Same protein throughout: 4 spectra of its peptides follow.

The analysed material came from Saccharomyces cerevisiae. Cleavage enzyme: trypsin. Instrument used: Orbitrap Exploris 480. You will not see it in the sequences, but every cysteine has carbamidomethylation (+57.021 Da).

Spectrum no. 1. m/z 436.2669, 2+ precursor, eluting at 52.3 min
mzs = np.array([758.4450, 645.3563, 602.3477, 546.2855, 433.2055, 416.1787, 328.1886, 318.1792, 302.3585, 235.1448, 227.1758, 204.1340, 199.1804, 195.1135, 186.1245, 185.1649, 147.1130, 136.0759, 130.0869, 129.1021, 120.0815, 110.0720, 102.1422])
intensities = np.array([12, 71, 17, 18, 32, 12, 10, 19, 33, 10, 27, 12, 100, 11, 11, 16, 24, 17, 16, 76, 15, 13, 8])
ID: IIVLDNGK
P(correct): 0.99
Also possible: nothing close
Assigned peaks:
129.1021 → y1-H2O+
130.0869 → y1-NH3+
147.1130 → y1+
186.1245 → y2-H2O+
199.1804 → a2+
204.1340 → y2+
227.1758 → b2+
318.1792 → y3+
328.1886 → internal VLD
416.1787 → y4-NH3+
433.2055 → y4+
546.2855 → y5+
645.3563 → y6+
758.4450 → y7+

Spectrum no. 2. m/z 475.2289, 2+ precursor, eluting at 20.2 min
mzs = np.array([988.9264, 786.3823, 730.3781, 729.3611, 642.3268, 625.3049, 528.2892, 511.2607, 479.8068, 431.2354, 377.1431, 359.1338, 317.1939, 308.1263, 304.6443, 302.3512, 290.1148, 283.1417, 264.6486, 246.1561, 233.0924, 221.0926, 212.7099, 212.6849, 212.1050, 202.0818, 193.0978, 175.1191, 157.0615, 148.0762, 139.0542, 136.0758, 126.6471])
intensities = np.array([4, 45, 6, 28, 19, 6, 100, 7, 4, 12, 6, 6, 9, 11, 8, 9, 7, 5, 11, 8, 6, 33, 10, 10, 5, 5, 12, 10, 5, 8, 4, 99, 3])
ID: YGSNPNAAR
P(correct): 0.99
Also possible: nothing close
Assigned peaks:
136.0758 → imm(Y)
175.1191 → y1+
193.0978 → a2+
202.0818 → internal SN
212.1050 → internal NP
221.0926 → b2+
246.1561 → y2+
264.6486 → y5++
283.1417 → internal PNA
290.1148 → b3-H2O+
308.1263 → b3+
317.1939 → y3+
431.2354 → y4+
511.2607 → y5-NH3+
528.2892 → y5+
625.3049 → y6-NH3+
642.3268 → y6+
729.3611 → y7+
786.3823 → y8+

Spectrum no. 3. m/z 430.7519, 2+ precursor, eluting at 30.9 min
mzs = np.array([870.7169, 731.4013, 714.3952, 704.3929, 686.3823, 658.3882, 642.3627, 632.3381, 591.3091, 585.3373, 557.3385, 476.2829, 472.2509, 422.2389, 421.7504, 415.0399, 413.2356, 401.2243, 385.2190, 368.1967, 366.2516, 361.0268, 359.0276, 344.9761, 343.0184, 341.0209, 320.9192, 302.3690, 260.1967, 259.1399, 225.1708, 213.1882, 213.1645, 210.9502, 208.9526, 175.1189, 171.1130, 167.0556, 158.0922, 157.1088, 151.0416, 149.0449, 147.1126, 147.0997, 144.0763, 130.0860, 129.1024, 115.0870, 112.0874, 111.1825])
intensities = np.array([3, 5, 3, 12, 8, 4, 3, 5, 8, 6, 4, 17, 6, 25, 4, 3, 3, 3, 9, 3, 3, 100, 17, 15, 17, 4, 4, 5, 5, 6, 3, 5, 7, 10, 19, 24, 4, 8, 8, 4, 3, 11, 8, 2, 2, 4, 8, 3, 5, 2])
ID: RLDSITR
P(correct): 0.99
Also possible: nothing close
Assigned peaks:
112.0874 → imm(R-NH3)
157.1088 → y1-H2O+
158.0922 → y1-NH3+
175.1189 → y1+
259.1399 → y2-NH3+
368.1967 → b3-NH3+
385.2190 → b3+
422.2389 → parent-NH3++
472.2509 → b4+
476.2829 → y4+
557.3385 → a5+
585.3373 → b5+
591.3091 → y5+
658.3882 → a6+
686.3823 → b6+
704.3929 → y6+

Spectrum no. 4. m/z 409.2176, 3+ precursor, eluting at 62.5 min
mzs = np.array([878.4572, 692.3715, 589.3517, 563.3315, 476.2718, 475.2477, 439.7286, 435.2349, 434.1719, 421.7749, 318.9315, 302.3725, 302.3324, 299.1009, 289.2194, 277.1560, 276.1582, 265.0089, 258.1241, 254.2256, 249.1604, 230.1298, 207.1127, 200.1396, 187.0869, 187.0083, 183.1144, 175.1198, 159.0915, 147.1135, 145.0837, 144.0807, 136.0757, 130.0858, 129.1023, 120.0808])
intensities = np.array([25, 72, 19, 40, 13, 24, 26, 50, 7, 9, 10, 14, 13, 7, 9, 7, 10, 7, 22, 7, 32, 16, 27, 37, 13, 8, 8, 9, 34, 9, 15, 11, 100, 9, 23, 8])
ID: LYAWEKPYR
P(correct): 0.99
Also possible: nothing close
Assigned peaks:
136.0757 → imm(Y)
159.0915 → imm(W)
175.1198 → y1+
230.1298 → internal AW-CO
249.1604 → a2+
258.1241 → internal AW
277.1560 → b2+
435.2349 → y3+
439.7286 → y6++
475.2477 → y7++
563.3315 → y4+
692.3715 → y5+
878.4572 → y6+

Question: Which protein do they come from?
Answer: Metal resistance protein YCF1 (YCF1, P39109).